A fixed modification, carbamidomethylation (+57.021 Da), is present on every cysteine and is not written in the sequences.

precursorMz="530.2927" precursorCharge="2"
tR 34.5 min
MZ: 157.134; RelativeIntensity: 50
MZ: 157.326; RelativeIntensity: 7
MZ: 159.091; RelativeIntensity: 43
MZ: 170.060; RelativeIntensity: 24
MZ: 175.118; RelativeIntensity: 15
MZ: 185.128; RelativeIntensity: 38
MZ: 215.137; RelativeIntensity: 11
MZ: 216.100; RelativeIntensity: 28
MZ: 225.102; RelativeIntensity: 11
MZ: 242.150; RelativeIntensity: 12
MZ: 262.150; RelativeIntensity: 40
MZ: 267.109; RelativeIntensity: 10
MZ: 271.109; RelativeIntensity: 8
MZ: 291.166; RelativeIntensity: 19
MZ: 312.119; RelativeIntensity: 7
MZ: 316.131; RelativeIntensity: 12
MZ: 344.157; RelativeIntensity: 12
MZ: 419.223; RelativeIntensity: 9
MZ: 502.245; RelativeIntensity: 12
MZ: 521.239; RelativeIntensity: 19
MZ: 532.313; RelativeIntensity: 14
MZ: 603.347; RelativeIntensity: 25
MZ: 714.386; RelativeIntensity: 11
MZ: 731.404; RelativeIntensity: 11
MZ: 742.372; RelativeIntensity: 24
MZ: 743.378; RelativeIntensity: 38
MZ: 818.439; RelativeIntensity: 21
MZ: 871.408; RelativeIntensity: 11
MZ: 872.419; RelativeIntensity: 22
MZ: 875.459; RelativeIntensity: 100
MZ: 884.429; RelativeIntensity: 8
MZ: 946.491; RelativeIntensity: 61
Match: IAGSQALQGSK
How sure: secure
Theoretical neutral mass: 1058.5720 Da
Protein: Type 2 topoisomerase subunit A (gyrA, O67108)
Location: 543-553
Organism: Aquifex aeolicus
Precursor neutral mass: 1058.571 Da
Peptide ends: one end was not made by the enzyme
Order not fixed by the main ion series: G9-K11
Peaks accounted for: 157.134 is a2, 185.128 is b2, 242.150 is b3, 291.166 is y3, 344.157 is internal AGSQ, 419.223 is y4, 532.313 is y5, 603.347 is y6, 714.386 is y7-NH3, 731.404 is y7, 818.439 is y8, 875.459 is y9, 946.491 is y10

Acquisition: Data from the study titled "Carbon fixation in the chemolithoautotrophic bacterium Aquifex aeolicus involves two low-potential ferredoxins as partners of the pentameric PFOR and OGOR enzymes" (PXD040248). Sample origin: Aquifex aeolicus. The sample: strain: VF5; material: cells; medium: SME mineral medium with thiosulfate under H2/CO2; time: late exponential phase; extract: total protein extract (5% SDS), S-Trap digestion. For digestion, trypsin was used. Acquisition: HCD on Q Exactive.